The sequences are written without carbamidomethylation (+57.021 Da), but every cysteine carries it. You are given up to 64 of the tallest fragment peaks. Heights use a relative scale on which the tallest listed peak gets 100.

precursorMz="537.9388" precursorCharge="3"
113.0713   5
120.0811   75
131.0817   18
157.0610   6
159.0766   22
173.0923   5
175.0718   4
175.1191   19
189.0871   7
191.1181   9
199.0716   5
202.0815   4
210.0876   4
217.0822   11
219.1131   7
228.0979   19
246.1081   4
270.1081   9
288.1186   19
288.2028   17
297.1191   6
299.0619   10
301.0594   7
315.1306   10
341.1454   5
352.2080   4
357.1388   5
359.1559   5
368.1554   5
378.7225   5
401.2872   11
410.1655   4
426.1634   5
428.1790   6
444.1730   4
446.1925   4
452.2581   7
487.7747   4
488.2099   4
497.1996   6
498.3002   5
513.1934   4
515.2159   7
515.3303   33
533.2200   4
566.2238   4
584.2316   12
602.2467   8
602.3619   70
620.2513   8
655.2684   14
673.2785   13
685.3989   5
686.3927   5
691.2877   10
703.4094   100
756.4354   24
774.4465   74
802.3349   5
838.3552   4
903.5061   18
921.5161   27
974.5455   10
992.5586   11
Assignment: ASSSASEAFATSNILR
ID confidence: confident
Chemical formula: C67H110N20O26; Calculated mass: 1610.7900 Da; Precursor mass error: +2.8 ppm; Bond coverage: 11 of 15; Protein: Ventral anterior homeobox 2 (VAX2, Q9UIW0); Residues: 169-184; Neutral mass: 1610.795 Da; Order not fixed by the main ion series: A1-S2, S4-E7
Ions assigned:
- imm. F, 120.0811
- a2, 131.0817
- int(SS-H2O), 157.0610
- b2, 159.0766
- int(AT), 173.0923
- int(SS), 175.0718
- y1, 175.1191
- int(TS), 189.0871
- int(AF-CO), 191.1181
- int(SE-H2O), 199.0716
- int(SN), 202.0815
- int(SE), 217.0822
- int(AF), 219.1131
- b3-H2O, 228.0979
- b3, 246.1081
- int(ASE-H2O), 270.1081
- int(ASE), 288.1186
- y2, 288.2028
- b4-H2O, 315.1306
- y6^2, 352.2080
- int(ASEA), 359.1559
- y7-H2O^2, 378.7225
- y3, 401.2872
- y8-H2O^2, 452.2581
- y9-H2O^2, 487.7747
- y4-NH3, 498.3002
- y4, 515.3303
- b7-H2O, 602.2467
- y5, 602.3619
- b7, 620.2513
- b8-H2O, 673.2785
- y6-H2O, 685.3989
- b8, 691.2877
- y6, 703.4094
- y7-H2O, 756.4354
- y7, 774.4465
- b9, 838.3552
- y8-H2O, 903.5061
- y8, 921.5161
- y9-H2O, 974.5455
- y9, 992.5586

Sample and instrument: The origin of the sample is Homo sapiens. Digestion: trypsin. Frag. method: HCD.